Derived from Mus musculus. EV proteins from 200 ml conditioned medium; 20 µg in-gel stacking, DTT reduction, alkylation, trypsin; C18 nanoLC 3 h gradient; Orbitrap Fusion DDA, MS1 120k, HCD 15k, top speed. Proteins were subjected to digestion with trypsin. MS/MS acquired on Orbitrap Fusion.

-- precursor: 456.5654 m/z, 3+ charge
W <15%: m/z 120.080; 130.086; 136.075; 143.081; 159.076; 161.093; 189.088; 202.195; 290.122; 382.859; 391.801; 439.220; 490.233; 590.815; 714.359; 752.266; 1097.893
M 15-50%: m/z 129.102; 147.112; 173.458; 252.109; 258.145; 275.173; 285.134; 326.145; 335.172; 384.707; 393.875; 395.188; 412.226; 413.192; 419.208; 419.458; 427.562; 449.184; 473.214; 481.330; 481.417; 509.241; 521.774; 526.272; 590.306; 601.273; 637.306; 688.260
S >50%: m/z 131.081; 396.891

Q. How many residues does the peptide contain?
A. 11 residues in total.

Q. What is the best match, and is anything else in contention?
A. STHFQLQNHQK
Match confidence: near certain, 99%

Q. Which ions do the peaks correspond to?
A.
  120.080 Imm-F
  129.102 y(1)-H2O
  130.086 y(1)-NH3
  147.112 y(1)
  161.093 a(2)
  189.088 b(2)
  258.145 y(2)-NH3
  275.173 y(2)
  326.145 b(3)
  393.875 y(9)+++
  412.226 y(3)
  413.192 HFQ internal
  473.214 b(4)
  509.241 y(4)-NH3
  521.774 y(8)++
  526.272 y(4)
  590.306 y(9)++
  601.273 b(5)
  637.306 y(5)-NH3
  714.359 b(6)